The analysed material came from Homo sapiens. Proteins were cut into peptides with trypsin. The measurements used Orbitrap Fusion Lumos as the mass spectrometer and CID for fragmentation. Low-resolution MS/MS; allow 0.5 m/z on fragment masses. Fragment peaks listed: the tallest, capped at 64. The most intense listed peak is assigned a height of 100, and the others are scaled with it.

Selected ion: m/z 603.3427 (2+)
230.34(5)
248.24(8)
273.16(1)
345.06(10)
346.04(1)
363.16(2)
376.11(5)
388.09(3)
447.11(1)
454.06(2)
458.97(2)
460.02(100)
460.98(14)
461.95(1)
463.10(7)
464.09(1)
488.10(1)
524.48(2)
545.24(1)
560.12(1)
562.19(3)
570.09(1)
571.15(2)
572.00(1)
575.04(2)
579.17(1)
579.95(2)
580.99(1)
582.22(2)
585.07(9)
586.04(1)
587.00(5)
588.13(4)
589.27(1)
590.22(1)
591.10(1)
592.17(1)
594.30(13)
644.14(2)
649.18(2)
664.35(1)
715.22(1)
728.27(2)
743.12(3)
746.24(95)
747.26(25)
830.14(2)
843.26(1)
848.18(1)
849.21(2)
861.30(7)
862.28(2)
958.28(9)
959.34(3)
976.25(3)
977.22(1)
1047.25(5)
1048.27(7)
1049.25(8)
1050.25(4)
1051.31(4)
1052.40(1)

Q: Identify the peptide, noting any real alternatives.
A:
#1 [TMT6plex]-DDPSVSK[TMT6plex] (confidence 99%)

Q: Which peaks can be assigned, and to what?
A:
376.11 → y1+
463.10 → y2+
562.19 → y3+
746.24 → y5+
861.30 → y6+
345.06 → b1+
460.02 → b2+
743.12 → b5+
594.30 → parent-H2O++
460.98 → b2+ isotope
464.09 → y2+ isotope
747.26 → y5+ isotope
862.28 → y6+ isotope

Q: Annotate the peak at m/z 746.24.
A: The ion y5+ gives the peak at m/z 746.24; it corresponds to the last 5 residues (PSVSK), charge 1+.

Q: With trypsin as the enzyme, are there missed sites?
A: Count: 0.